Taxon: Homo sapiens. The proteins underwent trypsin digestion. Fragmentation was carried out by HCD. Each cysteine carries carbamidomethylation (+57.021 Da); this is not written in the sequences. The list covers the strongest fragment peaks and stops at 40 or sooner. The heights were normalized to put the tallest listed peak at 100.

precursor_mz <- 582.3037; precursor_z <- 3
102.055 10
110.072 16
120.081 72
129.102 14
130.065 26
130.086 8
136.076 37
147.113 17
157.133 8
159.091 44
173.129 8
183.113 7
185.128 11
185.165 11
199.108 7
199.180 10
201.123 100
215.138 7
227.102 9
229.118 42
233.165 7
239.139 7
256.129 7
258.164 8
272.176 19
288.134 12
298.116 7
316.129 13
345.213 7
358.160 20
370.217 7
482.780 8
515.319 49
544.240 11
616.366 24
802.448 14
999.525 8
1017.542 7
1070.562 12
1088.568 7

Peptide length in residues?
Peptide length = 16 residues.

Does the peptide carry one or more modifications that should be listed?
Yes: deamidation on N1.

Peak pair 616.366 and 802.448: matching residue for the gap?
Spacing 186.082 -> tryptophan (W), residue mass 186.079.

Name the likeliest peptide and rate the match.
N[Deamidated]LEWIAGGTWTPSALK (confidence 99%)

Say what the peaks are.
102.06 is immonium E, 129.10 is y1-H2O, 130.09 is y1-NH3, 147.11 is y1, 157.13 is internal IA-CO, 159.09 is immonium W, 185.13 is internal IA, 199.11 is internal TP, 201.12 is a2, 229.12 is b2, 256.13 is internal PSA, 258.16 is y5^2+, 288.13 is internal TW, 298.12 is internal EW-H2O, 316.13 is internal EW, 358.16 is b3, 515.32 is y5, 544.24 is b4, 616.37 is y6, 802.45 is y7, 999.53 is y10-H2O, 1017.54 is y10, 1070.56 is y11-H2O, 1088.57 is y11

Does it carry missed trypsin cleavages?
None were missed.

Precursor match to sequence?
From the calculated m/z, 582.3017, an error of +3.5 ppm follows.

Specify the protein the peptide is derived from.
Collagen alpha-2(VI) chain (COL6A2, P12110), residues 693 to 708.